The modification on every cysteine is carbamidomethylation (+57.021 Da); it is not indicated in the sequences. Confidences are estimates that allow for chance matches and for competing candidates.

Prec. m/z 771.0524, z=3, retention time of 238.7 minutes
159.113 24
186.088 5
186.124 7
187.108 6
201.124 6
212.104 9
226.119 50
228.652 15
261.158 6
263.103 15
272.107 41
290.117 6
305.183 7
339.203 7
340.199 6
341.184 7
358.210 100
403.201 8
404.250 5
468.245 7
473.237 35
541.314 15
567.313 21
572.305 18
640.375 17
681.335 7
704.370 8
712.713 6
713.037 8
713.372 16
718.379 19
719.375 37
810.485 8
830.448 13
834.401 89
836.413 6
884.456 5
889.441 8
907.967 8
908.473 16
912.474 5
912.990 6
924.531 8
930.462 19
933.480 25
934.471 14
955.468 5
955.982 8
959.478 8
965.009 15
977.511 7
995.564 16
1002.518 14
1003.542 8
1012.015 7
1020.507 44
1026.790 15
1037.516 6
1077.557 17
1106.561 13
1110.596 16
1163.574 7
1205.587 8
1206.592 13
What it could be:
1) GTMLGKIEFEGQSVDFVDPNK (0.90)
Modified residues: none
Elemental formula: C102H159N25O34S
Monoisotopic mass: 2310.1202 Da
Precursor mass error: +6.6 ppm
Intensity explained: 56%
Backbone bonds with an ion: 14 of 20
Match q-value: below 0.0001
Protein's organism: Mus musculus
Peak assignments: y3 = 358.210 | y7 = 834.401 | y9 = 1020.507 | b3-H2O = 272.107 | y6 = 719.375 | y4 = 473.237 | y8 = 933.480 | int SV-CO = 159.113 | y5 = 572.305 | int DF = 263.103 | y18-H2O(2+) = 1002.518 | b10 = 1106.561 | b8 = 830.448 | int PN = 212.104 | b4 = 403.201 | y11 = 1205.587 | b13-NH3(2+) = 681.335 | y3-NH3 = 341.184 | b11 = 1163.574 | int GK = 186.124 | b9 = 977.511 | y2 = 261.158 | y3-H2O = 340.199 | b3 = 290.117 | int SV = 187.108 | int GQ = 186.088

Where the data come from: Taxonomy: Mus musculus. The study asks how the mRNA-binding protein CLUH organises mitochondrial metabolism in liver cells in response to nutrients. Label-free proteomics compared primary hepatocytes from liver-specific Cluh knockout mice and wild-type littermates, under basal glucose-rich medium and after 2 h of HBSS starvation. Sample conditions: material: primary hepatocytes; genotype: liver-specific Cluh knockout. Digestion was done with trypsin. Instrument and fragmentation method: Q Exactive, HCD.